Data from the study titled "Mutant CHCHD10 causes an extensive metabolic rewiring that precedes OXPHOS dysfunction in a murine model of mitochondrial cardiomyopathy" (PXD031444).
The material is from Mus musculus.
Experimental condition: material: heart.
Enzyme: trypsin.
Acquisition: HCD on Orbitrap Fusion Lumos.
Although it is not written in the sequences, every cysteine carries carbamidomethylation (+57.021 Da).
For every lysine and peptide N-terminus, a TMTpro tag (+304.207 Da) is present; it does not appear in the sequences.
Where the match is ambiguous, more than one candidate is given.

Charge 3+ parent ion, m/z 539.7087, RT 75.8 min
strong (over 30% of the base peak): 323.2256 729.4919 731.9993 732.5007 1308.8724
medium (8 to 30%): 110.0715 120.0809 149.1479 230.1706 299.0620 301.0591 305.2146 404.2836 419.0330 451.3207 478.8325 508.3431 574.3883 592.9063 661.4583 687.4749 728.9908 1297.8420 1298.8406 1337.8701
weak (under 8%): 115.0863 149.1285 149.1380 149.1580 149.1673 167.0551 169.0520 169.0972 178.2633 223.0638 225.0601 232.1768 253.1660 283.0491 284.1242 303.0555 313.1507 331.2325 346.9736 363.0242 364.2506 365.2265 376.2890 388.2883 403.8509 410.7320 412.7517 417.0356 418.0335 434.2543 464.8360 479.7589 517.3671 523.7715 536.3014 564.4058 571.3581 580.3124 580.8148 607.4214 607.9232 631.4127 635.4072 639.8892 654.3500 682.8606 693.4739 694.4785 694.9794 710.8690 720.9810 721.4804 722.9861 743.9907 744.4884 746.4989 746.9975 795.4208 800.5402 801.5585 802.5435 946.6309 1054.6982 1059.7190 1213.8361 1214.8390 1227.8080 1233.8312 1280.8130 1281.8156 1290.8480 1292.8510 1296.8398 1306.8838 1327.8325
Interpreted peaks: 451.32 = y1; 564.41 = y2; 661.46 = y3; 331.23 = y3^2; 1213.84 = y8; 607.42 = y8^2; 404.28 = b1; 517.37 = b2; 574.39 = b3; 687.47 = b4; 478.83 = b6^2; 800.54 = y4-17; 376.29 = a1; 305.21 = cleaved tag; 1214.84 = y8 isotope
Putative IDs:
- VIGLLRPLK - 0.90
Formula: C64[13C]14H139N15[15N]4O16; Precursor mass error: +2.7 ppm; Protein's organism: Mus musculus; Precursor neutral mass: 1616.104 Da; Order not fixed by the main ion series: L5-R6